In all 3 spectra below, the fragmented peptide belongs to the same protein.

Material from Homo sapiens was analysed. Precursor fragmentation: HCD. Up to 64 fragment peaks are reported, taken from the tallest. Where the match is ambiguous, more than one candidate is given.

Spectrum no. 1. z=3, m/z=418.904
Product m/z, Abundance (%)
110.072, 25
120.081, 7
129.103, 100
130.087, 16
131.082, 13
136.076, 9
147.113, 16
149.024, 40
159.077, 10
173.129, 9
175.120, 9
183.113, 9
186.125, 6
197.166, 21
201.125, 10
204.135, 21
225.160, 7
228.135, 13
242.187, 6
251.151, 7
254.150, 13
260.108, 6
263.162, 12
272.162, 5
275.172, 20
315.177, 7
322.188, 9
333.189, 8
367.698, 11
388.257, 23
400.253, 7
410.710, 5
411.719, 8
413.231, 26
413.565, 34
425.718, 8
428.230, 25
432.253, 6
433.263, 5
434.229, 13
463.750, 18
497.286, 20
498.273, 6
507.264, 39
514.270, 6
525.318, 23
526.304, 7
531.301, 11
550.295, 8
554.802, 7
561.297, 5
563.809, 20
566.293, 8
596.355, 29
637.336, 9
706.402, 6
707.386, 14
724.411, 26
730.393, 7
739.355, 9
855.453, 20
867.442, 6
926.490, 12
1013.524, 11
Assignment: KLSAMQAHLAGK [very strong, 99%]
Peaks accounted for: y1 +K = 147.11, y2 +G = 204.14, y3 +A = 275.17, y4 +L = 388.26, y5 +H = 525.32, y5 2+ = 263.16, y6 +A = 596.36, y7 +Q = 724.41, y8 +M = 855.45, y8 2+ = 428.23, y9 +A = 926.49, y9 2+ = 463.75, y10 +S = 1013.52, y10 2+ = 507.26, y11 2+ +L = 563.81, b2 +KL = 242.19, b4 +SA = 400.25, b5 +M = 531.30, b7 +QA = 730.39, b8 2+ +H = 434.23, b11 2+ +LAG = 554.80, y1-H2O = 129.10, y1-NH3 = 130.09, y2-H2O = 186.13, y7-NH3 = 707.39, b2-NH3 = 225.16, b5-NH3 = 514.27, b8-NH3 2+ = 425.72, p-NH3 3+ = 413.23, internal SA-CO = 131.08, internal SA = 159.08, internal LS-CO = 173.13, internal LS-H2O = 183.11, internal LS = 201.13, internal HL = 251.15, internal LSA-H2O = 254.15, internal MQ = 260.11, internal LSA = 272.16, internal AHL = 322.19, immonium H = 110.07, p-NH3 3+ 13C = 413.57

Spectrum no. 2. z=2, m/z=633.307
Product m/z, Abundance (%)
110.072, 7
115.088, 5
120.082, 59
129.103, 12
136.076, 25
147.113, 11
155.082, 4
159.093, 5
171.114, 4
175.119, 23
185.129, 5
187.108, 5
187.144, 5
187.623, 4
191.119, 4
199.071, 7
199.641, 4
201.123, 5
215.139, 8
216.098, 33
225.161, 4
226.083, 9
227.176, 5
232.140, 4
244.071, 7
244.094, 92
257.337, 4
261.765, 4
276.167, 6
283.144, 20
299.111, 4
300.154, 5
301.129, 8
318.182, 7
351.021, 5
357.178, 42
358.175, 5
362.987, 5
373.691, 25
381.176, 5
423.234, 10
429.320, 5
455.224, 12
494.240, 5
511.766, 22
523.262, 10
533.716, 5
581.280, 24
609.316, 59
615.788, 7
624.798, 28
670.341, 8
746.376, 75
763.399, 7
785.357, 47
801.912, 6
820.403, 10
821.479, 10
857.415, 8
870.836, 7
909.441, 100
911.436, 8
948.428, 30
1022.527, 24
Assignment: NEIYHWFTR [very strong, 99%]
Peaks accounted for: y1 +R = 175.12, y2 +T = 276.17, y3 +F = 423.23, y4 +W = 609.32, y5 +H = 746.38, y5 2+ = 373.69, y6 +Y = 909.44, y6 2+ = 455.22, y7 +I = 1022.53, y7 2+ = 511.77, b2 +NE = 244.09, b3 +I = 357.18, b2-H2O = 226.08, a2 = 216.10, p-NH3 2+ = 624.80, internal YH = 301.13, immonium H = 110.07, immonium F = 120.08, immonium Y = 136.08, immonium W = 159.09

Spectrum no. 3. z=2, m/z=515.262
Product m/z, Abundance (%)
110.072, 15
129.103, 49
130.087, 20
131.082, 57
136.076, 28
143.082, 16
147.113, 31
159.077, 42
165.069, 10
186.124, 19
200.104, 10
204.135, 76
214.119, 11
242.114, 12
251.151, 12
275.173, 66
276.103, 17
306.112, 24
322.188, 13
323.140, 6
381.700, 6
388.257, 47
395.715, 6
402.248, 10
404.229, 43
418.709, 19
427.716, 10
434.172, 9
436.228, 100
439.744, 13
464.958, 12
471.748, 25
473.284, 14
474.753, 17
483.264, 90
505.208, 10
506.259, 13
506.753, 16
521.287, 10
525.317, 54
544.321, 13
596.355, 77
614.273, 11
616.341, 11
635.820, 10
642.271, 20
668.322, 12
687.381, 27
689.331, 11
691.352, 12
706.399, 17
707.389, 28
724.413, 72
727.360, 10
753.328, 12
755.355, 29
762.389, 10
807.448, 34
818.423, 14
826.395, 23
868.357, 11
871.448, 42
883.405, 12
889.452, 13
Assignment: SAM[+15.9949]QAHLAGK [very strong, 99%]
Peaks accounted for: y1 +K = 147.11, y2 +G = 204.14, y3 +A = 275.17, y4 +L = 388.26, y5 +H = 525.32, y6 +A = 596.36, y7 +Q = 724.41, y8 +M[+15.9949] = 871.45, y8 2+ = 436.23, y9 2+ +A = 471.75, b2 +SA = 159.08, b3 +M[+15.9949] = 306.11, b4 +Q = 434.17, b5 +A = 505.21, b6 +H = 642.27, b7 +L = 755.36, b8 +A = 826.40, b9 +G = 883.41, y1-H2O = 129.10, y1-NH3 = 130.09, y2-H2O = 186.12, y7-NH3 = 707.39, y8-CH4SO = 807.45, y8-CH4SO 2+ = 404.23, y8-NH3 2+ = 427.72, y9-CH4SO 2+ = 439.74, b3-CH4SO = 242.11, b7-CH4SO = 691.35, b8-CH4SO = 762.39, a2 = 131.08, a6 = 614.27, a7 = 727.36, p-CH4SO 2+ = 483.26, p-H2O 2+ = 506.26, p-NH3 2+ = 506.75, internal QA = 200.10, internal HL = 251.15, internal M[+15.9949]Q = 276.10, internal AHL = 322.19, immonium H = 110.07

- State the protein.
  Forkhead box protein P3 (FOXP3, Q9BZS1).

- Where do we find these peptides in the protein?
  KLSAMQAHLAGK (252-263), SAMQAHLAGK (254-263), NEIYHWFTR (361-369).

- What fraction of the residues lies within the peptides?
  covered=21; length=431 residues; coverage=5%